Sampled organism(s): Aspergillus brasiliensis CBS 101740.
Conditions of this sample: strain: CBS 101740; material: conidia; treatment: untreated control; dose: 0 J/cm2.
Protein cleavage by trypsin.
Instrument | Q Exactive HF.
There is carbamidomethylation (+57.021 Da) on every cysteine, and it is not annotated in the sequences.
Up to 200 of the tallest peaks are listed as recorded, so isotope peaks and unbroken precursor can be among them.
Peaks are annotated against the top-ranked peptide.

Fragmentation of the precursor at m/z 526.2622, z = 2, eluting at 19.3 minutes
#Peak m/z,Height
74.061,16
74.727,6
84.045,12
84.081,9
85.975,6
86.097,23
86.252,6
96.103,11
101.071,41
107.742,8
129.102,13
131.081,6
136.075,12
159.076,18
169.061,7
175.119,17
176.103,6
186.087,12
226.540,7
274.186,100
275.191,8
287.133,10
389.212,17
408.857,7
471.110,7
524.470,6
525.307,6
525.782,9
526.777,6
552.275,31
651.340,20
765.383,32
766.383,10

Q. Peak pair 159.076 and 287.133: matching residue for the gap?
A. Measured gap 128.057 versus residue mass 128.059: a match to glutamine (Q).

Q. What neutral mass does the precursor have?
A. Subtract 1.00728 from the m/z and multiply the result by 2: 1050.510 Da.

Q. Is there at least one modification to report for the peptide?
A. None to report.

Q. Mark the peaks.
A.
m/z 274.19: y2
m/z 101.07: imm Q
m/z 765.38: y6
m/z 552.28: y4
m/z 651.34: y5
m/z 159.08: b2
m/z 389.21: y3
m/z 175.12: y1
m/z 74.06: a1
m/z 136.08: imm Y
m/z 186.09: GQ internal
m/z 84.05: imm Q-17
m/z 287.13: b3
m/z 766.38: y6 M+1
m/z 275.19: y2 M+1
m/z 131.08: a2

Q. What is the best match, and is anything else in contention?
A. TGQNVYDVR [99%]

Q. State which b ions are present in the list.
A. b2 and b3.